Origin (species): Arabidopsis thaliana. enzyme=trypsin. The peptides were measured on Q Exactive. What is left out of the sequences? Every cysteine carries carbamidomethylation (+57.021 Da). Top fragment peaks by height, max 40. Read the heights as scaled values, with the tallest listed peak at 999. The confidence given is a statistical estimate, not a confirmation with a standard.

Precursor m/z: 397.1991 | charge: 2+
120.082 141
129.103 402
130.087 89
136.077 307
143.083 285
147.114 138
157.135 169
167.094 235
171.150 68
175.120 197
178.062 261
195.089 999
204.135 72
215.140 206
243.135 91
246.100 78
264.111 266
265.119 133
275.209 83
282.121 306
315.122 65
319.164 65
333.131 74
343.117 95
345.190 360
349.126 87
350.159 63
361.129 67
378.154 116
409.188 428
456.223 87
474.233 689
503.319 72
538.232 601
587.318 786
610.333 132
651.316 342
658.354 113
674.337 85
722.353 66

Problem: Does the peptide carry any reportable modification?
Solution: Yes. Modification list: oxidation on M6.

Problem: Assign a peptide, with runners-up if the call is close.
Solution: AALESM[Oxidation]R, 99%

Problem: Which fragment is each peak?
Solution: y5-CH4SO+ = 587.318; y4-CH4SO+ = 474.233; y4+ = 538.232; y3+ = 409.188; y3-CH4SO+ = 345.190; y5+ = 651.316; b2+ = 143.083; y1+ = 175.120; y6-CH4SO+ = 658.354; y6+ = 722.353

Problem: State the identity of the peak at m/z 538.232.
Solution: It is y4+ at m/z 538.232: the last 4 residues (ESMR), charge 1+.

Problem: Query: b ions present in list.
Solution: b2.

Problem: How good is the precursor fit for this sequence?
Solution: The calculated m/z comes out at 397.1973, for an error of +4.6 ppm.